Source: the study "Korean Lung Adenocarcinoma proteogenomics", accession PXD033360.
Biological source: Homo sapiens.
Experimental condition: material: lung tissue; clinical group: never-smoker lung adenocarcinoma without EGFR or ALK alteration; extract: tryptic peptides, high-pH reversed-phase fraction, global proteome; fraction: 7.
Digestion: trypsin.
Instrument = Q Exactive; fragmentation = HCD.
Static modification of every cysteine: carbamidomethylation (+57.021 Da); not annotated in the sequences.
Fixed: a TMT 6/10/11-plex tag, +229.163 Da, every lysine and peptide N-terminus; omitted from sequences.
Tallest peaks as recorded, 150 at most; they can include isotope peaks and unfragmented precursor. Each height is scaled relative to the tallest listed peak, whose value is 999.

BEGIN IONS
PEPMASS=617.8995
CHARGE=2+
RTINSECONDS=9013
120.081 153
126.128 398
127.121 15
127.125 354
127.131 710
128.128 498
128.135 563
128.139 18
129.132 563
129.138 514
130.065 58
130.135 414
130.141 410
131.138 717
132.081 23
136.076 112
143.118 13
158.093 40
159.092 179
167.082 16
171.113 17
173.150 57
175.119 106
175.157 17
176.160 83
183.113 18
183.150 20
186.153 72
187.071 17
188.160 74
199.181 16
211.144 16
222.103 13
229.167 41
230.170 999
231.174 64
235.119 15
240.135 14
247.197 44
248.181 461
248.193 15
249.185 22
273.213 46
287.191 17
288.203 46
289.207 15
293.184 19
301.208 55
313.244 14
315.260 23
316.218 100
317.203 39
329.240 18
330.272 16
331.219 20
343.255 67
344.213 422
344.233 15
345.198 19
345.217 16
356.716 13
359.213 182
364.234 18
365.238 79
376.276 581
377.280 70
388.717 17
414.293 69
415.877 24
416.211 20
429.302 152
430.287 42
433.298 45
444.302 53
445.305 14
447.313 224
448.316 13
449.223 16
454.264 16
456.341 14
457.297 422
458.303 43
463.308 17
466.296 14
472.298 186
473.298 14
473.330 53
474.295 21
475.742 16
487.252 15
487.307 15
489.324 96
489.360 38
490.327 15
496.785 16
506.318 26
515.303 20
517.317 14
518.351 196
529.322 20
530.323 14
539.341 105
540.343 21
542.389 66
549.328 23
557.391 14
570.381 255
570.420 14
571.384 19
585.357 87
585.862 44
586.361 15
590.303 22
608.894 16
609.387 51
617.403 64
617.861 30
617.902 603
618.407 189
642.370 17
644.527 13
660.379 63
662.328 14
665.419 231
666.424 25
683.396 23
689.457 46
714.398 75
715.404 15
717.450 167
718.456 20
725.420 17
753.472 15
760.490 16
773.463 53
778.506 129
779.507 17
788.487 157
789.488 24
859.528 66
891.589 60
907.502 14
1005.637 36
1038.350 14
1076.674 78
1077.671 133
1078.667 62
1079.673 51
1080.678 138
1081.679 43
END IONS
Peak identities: [(230.170, "cleaved tag"), (131.138, "reporter ion"), (127.131, "reporter ion"), (617.902, "prec++"), (376.276, "y1"), (128.135, "reporter ion"), (129.132, "reporter ion"), (129.138, "reporter ion"), (128.128, "reporter ion"), (344.213, "b1"), (457.297, "b2"), (130.135, "reporter ion"), (130.141, "reporter ion"), (126.128, "reporter ion"), (127.125, "reporter ion"), (570.381, "b3"), (665.419, "y4"), (447.313, "y2"), (518.351, "y3"), (618.407, "prec++ isotope"), (717.450, "b4"), (788.487, "b5"), (120.081, "F immonium"), (429.302, "a2"), (778.506, "y5"), (316.218, "a1"), (377.280, "y1 isotope"), (542.389, "a3"), (859.528, "b6"), (231.174, "cleaved tag isotope"), (891.589, "y6"), (609.387, "prec-NH3++"), (689.457, "a4"), (458.303, "b2 isotope"), (430.287, "y2-NH3"), (666.424, "y4 isotope"), (789.488, "b5 isotope"), (718.456, "b4 isotope"), (571.384, "b3 isotope"), (128.139, "reporter ion"), (779.507, "y5 isotope"), (760.490, "a5"), (608.894, "prec-H2O++"), (345.217, "b1 isotope"), (127.121, "reporter ion"), (448.316, "y2 isotope")]
Interpretation: NLLFAAK (confidence 0.99)
Bond coverage: 6 of 6
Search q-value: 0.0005
Protein: Small subunit processome component 20 homolog (UTP20, O75691)
Protein positions: 2556-2562
Organism: Homo sapiens
Observed mass: 1233.784 Da